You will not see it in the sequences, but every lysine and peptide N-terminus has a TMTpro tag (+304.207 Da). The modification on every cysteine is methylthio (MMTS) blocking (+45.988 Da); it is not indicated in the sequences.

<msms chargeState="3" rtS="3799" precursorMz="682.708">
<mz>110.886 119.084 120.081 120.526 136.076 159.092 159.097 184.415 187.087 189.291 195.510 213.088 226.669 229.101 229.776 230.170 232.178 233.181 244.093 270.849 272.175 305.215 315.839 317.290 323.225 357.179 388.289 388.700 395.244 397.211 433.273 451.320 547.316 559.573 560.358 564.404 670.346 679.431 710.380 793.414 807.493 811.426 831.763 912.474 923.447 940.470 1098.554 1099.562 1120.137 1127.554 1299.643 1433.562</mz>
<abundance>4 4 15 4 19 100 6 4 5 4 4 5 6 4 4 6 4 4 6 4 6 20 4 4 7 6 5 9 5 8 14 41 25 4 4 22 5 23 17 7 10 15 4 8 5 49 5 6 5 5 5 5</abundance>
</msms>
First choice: QNYTEWLQDLK - high
Intensity explained: 69%
Source protein: Ribosome-binding protein 1 (RRBP1, Q9P2E9)
Protein positions: 1080-1090
Species: Homo sapiens
Precursor neutral mass: 2045.102 Da
Cleavage: one end was not made by the enzyme
Order not shown by the fragments: W6-L7
Marked peaks:
- 136.076: imm Y
- 159.092: imm W
- 244.093: int(QD)
- 305.215: tag ion
- 357.179: int(LQD)
- 395.244: y4-H2O++
- 433.273: b1
- 451.320: y1
- 547.316: b2
- 564.404: y2
- 679.431: y3
- 710.380: b3
- 793.414: b4-H2O
- 807.493: y4
- 811.426: b4
- 912.474: a5
- 923.447: b5-NH3
- 940.470: b5

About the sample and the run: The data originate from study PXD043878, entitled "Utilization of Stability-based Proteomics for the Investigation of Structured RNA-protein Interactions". The origin of the sample is Homo sapiens. The proteins had been digested by trypsin. Instrument and fragmentation method: Orbitrap Exploris 480, HCD.